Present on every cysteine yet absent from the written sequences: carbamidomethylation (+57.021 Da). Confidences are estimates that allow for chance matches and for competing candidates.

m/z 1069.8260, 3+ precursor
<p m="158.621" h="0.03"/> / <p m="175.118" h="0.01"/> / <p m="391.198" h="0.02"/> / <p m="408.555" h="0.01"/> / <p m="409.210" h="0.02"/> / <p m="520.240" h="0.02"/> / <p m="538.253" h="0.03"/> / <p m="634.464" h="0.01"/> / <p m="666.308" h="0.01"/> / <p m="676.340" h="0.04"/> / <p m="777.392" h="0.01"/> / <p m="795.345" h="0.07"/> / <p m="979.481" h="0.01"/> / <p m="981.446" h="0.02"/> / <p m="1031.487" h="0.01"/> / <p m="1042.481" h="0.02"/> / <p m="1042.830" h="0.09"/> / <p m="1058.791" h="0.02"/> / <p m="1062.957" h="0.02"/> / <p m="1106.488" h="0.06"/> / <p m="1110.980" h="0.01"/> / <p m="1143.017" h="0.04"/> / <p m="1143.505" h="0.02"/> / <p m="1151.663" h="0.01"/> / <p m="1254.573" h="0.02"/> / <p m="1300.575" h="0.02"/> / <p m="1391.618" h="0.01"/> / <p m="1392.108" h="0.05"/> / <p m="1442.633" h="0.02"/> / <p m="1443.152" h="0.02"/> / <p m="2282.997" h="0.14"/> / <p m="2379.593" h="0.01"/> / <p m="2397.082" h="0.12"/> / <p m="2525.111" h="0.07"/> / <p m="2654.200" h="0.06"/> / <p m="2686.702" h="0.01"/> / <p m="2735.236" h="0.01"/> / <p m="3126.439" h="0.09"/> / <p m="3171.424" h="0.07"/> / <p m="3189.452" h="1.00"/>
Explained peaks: 175.118 [y1], 676.340 [y5], 777.392 [y6], 981.446 [y15++], 1062.957 [y16++], 1106.488 [y17++], 2282.997 [y18], 2525.111 [y20], 1391.618 [y22++], 1254.573 [y20-NH3++], 409.210 [b4-NH3], 538.253 [b5-NH3], 666.308 [b6-NH3], 795.345 [b7-NH3], 979.481 [b9-NH3]
Best match: QPVTEQEIASYYEQNKNNFM[Oxidation]TPEQFR [0.90]
Modified residues: oxidation on M20; Calculated monoisotopic mass: 3206.4615 Da; Precursor error: -1.7 ppm; Bond coverage: 9 of 25; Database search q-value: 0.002; Organism: Escherichia coli; Measured neutral mass: 3206.456 Da; Stretches of unproven order: Q1-T4, E5-Q6, E7-I8, Y12-M20, P22-F25

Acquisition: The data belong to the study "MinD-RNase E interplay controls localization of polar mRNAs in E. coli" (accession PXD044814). The biological source of the sample is Escherichia coli. Sample conditions: strain: chi1488 (minicell-producing); material: minicells (cell poles); extract: anti-GFP pull-down of MS2-GFP-bound RNA, on-bead tryptic digest. Digestion protease: trypsin. Instrument | Q Exactive Plus. Peaks come from MaxQuant's processed lists, in which most multiply charged fragments are given as 1+.